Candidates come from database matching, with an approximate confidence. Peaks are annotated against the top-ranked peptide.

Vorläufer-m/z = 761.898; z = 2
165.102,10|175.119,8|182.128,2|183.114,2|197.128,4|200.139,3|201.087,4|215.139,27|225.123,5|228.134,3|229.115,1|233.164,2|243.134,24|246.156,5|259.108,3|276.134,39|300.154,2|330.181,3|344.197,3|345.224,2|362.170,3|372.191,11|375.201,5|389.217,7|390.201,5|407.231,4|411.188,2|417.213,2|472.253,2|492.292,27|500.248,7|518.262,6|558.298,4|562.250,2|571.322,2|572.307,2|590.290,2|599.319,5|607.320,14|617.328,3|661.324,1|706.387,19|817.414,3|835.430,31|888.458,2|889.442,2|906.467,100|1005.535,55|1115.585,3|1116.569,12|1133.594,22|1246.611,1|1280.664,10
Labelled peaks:
- y1, 175.119
- y2, 246.156
- y3, 345.224
- y4, 492.292
- y5, 607.320
- y6, 706.387
- y7, 835.430
- y8, 906.467
- y9, 1005.535
- y10, 1133.594
- y11, 1280.664
- b2, 243.134
- b3, 390.201
- b4, 518.262
- b5, 617.328
- b7, 817.414
- y5-NH3, 590.290
- y8-H2O, 888.458
- y8-NH3, 889.442
- y10-H2O, 1115.585
- y10-NH3, 1116.569
- y10-H2O^2+, 558.298
- b2-H2O, 225.123
- b3-H2O, 372.191
- b4-H2O, 500.248
- b5-H2O, 599.319
- a2, 215.139
- internal QV-CO, 200.139
- internal AE, 201.087
- internal QV, 228.134
- internal FQ, 276.134
- internal VAE, 300.154
- internal VDF, 362.170
- internal FQV, 375.201
- internal LFQ, 389.217
Assignment: ELFQVAEVDFVAR (99%)
Elemental formula: C70H107N17O21; Monoisotopic mass: 1521.7827 Da; Intensity explained: 91%; Bonds covered: 11 of 12; Protein: DNA primase DnaG (dnaG, R9T675); Position in protein: 231-243; Order taken from the database: E1-L2

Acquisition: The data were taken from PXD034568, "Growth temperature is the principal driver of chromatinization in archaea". The sample: organism: Methanomassiliicoccus luminyensis; strain: DSM 25720; material: cells; extract: whole cell extract; time: 10 days growth. The protein sample was treated with trypsin for digestion. Setup: Q Exactive, HCD.